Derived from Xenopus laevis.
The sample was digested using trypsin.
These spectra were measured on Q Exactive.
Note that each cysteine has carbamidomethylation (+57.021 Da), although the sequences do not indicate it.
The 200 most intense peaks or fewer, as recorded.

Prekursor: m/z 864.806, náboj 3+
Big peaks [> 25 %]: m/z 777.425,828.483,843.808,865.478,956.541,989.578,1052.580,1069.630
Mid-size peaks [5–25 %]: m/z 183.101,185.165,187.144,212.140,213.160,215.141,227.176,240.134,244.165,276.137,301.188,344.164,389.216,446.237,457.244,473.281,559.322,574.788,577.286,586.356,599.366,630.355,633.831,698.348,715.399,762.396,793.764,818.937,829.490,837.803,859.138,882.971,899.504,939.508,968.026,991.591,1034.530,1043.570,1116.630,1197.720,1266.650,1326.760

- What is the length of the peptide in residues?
  24 residues.

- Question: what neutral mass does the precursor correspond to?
  The calculation (m/z − 1.00728) × 3 returns 2591.396 Da.

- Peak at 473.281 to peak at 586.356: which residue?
  The distance between the peaks is 113.075, which fits the residue mass of leucine or isoleucine (L/I), 113.084.

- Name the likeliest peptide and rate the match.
  LTM(+15.99)KPAHTEGAIEKLQLEITAGPK (0.99)

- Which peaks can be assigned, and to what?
  187.144: a2+
215.141: b2+
244.165: y2+
276.137: internal M(+15.99)K
301.188: y3+
344.164: b3-H2O+
473.281: y5+
577.286: b11++
586.356: y6+
599.366: y11++
633.831: b12++
698.348: b13++
715.399: y7+
762.396: b14++
818.937: b15++
828.483: y8+
829.490: y8+ isotope
859.138: parent-NH3+++
882.971: b16++
899.504: y17++
939.508: b17++
956.541: y9+
968.026: y18++
1043.570: y20-NH3++
1069.630: y10+
1197.720: y11+
1266.650: b12+
1326.760: y12+

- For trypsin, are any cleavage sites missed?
  Missed cleavages: 1; C-terminal to K14.

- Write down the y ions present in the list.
  y2, y3, y5, y6, y7, y8, y9, y10, y11, y12, y17 and y18.

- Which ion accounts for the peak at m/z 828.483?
  Ion y8+ is the peak at m/z 828.483: the last 8 residues (LEITAGPK), charge 1+.

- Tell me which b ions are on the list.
  b2, b11, b12, b13, b14, b15, b16 and b17.